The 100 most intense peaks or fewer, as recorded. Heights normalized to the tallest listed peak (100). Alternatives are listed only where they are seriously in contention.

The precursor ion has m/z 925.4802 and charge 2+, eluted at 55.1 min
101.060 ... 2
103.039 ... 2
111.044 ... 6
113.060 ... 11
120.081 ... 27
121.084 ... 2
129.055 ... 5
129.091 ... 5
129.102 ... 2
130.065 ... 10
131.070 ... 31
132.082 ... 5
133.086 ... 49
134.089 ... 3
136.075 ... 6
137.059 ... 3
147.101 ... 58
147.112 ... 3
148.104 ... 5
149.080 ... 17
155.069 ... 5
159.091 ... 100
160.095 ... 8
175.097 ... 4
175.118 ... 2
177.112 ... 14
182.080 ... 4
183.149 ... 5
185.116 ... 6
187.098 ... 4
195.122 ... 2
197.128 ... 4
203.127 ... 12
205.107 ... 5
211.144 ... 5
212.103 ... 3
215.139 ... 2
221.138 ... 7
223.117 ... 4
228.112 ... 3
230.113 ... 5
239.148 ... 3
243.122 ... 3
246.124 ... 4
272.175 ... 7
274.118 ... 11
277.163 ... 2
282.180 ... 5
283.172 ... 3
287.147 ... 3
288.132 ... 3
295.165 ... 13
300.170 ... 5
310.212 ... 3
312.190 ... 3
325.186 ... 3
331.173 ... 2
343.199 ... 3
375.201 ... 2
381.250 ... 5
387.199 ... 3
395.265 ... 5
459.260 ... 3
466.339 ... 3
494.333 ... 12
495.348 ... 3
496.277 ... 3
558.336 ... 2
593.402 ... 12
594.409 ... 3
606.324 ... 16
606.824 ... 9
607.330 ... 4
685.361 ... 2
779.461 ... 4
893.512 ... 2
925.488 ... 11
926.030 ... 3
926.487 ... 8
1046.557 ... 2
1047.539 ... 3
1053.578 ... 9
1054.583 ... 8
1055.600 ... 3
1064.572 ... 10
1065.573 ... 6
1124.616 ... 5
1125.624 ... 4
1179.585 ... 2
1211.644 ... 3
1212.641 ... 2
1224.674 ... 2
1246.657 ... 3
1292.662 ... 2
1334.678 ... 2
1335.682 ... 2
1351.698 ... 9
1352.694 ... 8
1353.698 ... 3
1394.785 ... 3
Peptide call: VPIALVGENGNFASWLY [very high]
Chemical formula: C88H128N20O24 | Calculated mass: 1848.9410 Da | Error: +2.6 ppm | Cleavages seen: 11 of 16 | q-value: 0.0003 | Observed mass: 1848.946 Da | Peptide ends: one end was not made by the enzyme | Residues the ladder does not order: V1-P2, G7-E8, G10-N11, A13-W15
Ion assignments: 159.091 is immonium W; 120.081 is immonium F; 295.165 is y2; 494.333 is b5; 593.402 is b6; 1064.572 is b11; 1351.698 is b14-H2O; 160.095 is immonium W 13C; 1352.694 is b14-H2O 13C; 136.075 is immonium Y; 1065.573 is b11 13C; 381.250 is b4; 395.265 is internal PIAL; 282.180 is internal PIA; 197.128 is b2; 182.080 is y1; 779.461 is b8; 594.409 is b6 13C; 1353.698 is b14-H2O 13C2; 310.212 is b3; 466.339 is a5; 1211.644 is b12; 387.199 is internal SWL; 1047.539 is b11-NH3; 1046.557 is b11-H2O; 121.084 is immonium F 13C; 1212.641 is b12 13C; 893.512 is b9

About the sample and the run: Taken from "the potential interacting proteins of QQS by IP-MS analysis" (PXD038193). organism=Arabidopsis thaliana. Sample details: material: anthers; time: flower stage 12-15; genotype: wild type; extract: anti-FLAG immunoprecipitation. The enzyme used for digestion was trypsin. Spectra were acquired by HCD fragmentation; the instrument was LTQ.